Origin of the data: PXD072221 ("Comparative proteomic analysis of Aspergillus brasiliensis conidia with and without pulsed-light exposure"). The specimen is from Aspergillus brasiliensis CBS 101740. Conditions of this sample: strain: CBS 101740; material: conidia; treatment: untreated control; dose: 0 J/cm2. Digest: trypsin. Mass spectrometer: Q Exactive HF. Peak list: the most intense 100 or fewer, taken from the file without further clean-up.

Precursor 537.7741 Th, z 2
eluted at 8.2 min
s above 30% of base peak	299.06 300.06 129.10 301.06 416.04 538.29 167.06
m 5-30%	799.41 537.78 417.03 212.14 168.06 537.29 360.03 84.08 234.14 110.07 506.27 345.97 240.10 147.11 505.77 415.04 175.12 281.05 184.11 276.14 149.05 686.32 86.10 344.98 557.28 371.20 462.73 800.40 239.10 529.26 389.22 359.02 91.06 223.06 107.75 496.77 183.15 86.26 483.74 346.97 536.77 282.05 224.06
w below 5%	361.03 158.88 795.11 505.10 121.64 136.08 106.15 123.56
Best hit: M(+15.99)KLEWHSK
Assignment confidence: 99%
PTMs: oxidation on M1
Chemical formula: C48H75N13O13S
Calculated mass: 1073.5328 Da
Intensity explained: 25%
Bond coverage: 6 of 7
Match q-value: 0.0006
Protein: Pyruvate kinase (ASPBRDRAFT_29814, A0A1L9UMT3)
Protein's organism: Aspergillus brasiliensis
Precursor neutral mass: 1073.534 Da
Residues whose order the peaks leave open: M1-K2
Explained peaks: 147.11 = y1; 234.14 = y2; 371.20 = y3; 557.28 = y4; 686.32 = y5; 799.41 = y6; 276.14 = b2; 389.22 = b3; 129.10 = y1-H2O; 212.14 = b2-CH4SO; 505.77 = parent-CH4SO++; 529.26 = parent-NH3++; 84.08 = imm. K-NH3; 86.10 = imm. L/I; 110.07 = imm. H; 800.40 = y6 iso1